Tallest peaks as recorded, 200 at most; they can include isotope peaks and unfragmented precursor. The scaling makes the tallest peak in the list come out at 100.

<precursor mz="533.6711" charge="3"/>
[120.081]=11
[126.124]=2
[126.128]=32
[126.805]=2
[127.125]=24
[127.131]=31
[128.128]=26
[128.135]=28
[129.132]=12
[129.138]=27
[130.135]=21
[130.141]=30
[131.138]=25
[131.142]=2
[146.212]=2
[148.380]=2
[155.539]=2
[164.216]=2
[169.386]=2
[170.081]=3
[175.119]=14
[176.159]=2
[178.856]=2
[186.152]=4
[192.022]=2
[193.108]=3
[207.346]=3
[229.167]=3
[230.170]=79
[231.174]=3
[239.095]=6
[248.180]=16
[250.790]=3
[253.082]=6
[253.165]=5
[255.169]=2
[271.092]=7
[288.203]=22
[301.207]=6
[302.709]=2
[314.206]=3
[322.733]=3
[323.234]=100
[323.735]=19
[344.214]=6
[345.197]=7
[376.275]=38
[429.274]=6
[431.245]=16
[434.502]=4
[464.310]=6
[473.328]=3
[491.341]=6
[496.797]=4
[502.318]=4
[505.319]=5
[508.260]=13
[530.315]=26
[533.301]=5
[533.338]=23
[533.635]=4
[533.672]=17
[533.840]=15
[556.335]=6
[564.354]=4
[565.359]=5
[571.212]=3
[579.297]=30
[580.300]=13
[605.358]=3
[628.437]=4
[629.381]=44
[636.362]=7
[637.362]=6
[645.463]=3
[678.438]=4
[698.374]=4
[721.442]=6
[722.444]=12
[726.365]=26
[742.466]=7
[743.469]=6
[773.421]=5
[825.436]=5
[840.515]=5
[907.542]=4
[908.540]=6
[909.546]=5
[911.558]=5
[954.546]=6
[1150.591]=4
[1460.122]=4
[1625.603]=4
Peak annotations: 376.275 y1; 645.463 y3; 323.234 y3++; 429.274 y5++; 344.214 b1; 431.245 b2; 530.315 b3; 629.381 b4; 742.466 b5; 954.546 b7; 628.437 y3-NH3; 840.515 y5-NH3; 502.318 a3; 533.672 prec+++; 230.170 tag ion; 126.124 tag reporter; 126.128 tag reporter; 127.125 tag reporter; 127.131 tag reporter; 128.128 tag reporter; 128.135 tag reporter; 129.132 tag reporter; 129.138 tag reporter; 130.135 tag reporter; 130.141 tag reporter; 131.138 tag reporter; 131.142 tag reporter; 231.174 tag ion isotope; 323.735 y3++ isotope; 743.469 b5 isotope
First choice: [TMT6plex]-NSVVIPDLRK[TMT6plex], 0.99
PTMs: a TMT 6/10/11-plex tag on the N-terminus and a TMT 6/10/11-plex tag on K10
Chemical formula: C66[13C]8H129N17[15N]2O19
Monoisotopic mass: 1597.9921 Da
Mass error: -0.4 ppm
Explained intensity: 61%
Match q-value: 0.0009
Measured neutral mass: 1597.991 Da
Stretches of unproven order: P6-D7, L8-R9

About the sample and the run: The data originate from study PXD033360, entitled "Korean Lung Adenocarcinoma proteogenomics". Organism of origin: Homo sapiens. The sample: material: lung tissue; clinical group: never-smoker lung adenocarcinoma without EGFR or ALK alteration; extract: tryptic peptides, high-pH reversed-phase fraction, global proteome; fraction: 12. Proteolysis was carried out with trypsin. MS/MS on Q Exactive, fragmentation by HCD.